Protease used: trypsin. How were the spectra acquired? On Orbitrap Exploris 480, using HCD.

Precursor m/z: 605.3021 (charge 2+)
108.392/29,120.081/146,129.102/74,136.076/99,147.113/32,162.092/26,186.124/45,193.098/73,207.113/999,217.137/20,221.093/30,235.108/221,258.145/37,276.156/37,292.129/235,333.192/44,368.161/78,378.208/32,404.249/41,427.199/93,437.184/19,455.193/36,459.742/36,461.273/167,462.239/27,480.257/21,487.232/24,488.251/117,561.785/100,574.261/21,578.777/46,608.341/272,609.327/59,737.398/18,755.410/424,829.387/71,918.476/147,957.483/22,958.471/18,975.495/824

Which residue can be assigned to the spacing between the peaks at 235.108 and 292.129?
Peak-to-peak difference 57.021; matches glycine (G), residue mass 57.021.

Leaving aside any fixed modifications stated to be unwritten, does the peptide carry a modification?
No, nothing to report.

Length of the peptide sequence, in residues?
Residues: 10.

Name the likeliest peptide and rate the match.
SFGYFFGKEK
Estimated confidence: near certain, 99%

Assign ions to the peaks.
[(147.113, "y1"), (276.156, "y2"), (404.249, "y3"), (461.273, "y4"), (608.341, "y5"), (755.410, "y6"), (378.208, "y6^2"), (918.476, "y7"), (459.742, "y7^2"), (975.495, "y8"), (488.251, "y8^2"), (561.785, "y9^2"), (235.108, "b2"), (292.129, "b3"), (455.193, "b4"), (129.102, "y1-H2O"), (258.145, "y2-H2O"), (737.398, "y6-H2O"), (957.483, "y8-H2O"), (958.471, "y8-NH3"), (437.184, "b4-H2O"), (207.113, "a2"), (427.199, "a4"), (186.124, "internal-GK"), (193.098, "internal-GY-CO"), (221.093, "internal-GY"), (333.192, "internal-FGK"), (368.161, "internal-FGY"), (462.239, "internal-FGKE"), (480.257, "internal-FFGK"), (120.081, "immonium F"), (136.076, "immonium Y")]

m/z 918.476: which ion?
For m/z 918.476, the assignment is y7: the last 7 residues (YFFGKEK), charge 1+.

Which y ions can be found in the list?
y1, y2, y3, y4, y5, y6, y7, y8 and y9.

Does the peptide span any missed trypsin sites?
n = 1; after K8.

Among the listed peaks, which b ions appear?
b2, b3 and b4.